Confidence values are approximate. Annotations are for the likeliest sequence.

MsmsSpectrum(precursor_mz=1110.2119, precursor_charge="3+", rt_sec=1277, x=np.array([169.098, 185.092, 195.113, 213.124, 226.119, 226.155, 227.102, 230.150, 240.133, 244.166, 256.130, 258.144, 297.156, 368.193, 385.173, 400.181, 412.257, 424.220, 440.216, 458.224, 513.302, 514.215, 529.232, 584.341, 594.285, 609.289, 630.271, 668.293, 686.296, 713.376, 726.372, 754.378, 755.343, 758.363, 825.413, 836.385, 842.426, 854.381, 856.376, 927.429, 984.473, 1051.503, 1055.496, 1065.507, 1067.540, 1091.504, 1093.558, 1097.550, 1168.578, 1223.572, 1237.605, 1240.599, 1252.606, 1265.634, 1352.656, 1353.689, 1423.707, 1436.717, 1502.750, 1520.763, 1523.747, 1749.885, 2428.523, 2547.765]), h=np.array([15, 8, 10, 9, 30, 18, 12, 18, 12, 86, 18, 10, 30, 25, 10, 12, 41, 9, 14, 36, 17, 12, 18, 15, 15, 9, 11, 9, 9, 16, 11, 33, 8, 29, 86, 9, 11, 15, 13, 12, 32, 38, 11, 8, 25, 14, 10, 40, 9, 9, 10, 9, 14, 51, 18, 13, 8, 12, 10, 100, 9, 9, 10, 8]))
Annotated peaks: y(16) 1520.76, y(2) 244.17, b(8) 825.41, y(13) 1265.63, y(4) 412.26, y(11) 1097.55, b(10) 1051.50, b(4) 458.22, b(7) 754.38, int(PQA) 297.16, int(PQ) 226.12, int(PQAA) 368.19, int(PAS) 256.13, y(2)-H2O 226.16, y(14) 1352.66, a(2) 230.15, y(5) 513.30, y(7) 713.38, int(AP) 169.10, int(PQAAPE) 594.29, y(6) 584.34, y(25)^2 1252.61, b(4)-H2O 440.22, int(PSSQ) 400.18, b(2)-H2O 240.13, int(PSAEE) 514.22, int(EP) 227.10, int(PSSQET) 630.27, y(8) 842.43, y(16)-H2O 1502.75, int(PSAE) 385.17, b(2) 258.14, y(18) 1749.89, y(12) 1168.58, int(PASPA) 424.22, b(12)-H2O^2 609.29, int(PS) 185.09, y(15) 1423.71
Proposed sequence: KEAEPQAAPEPSSQETKPASPAPSAEEATPAPK, probability 99%
Modified residues: none; Calculated mass: 3327.6107 Da; Cleavages seen: 18 of 32; Taxon: Madurella mycetomatis; Precursor neutral mass: 3327.614 Da

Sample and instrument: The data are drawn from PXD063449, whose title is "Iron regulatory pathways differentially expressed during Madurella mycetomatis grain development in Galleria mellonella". The sample originates from Madurella mycetomatis. Proteins were proteolysed with trypsin. Instrument used: Q Exactive. Fragmentation used: HCD.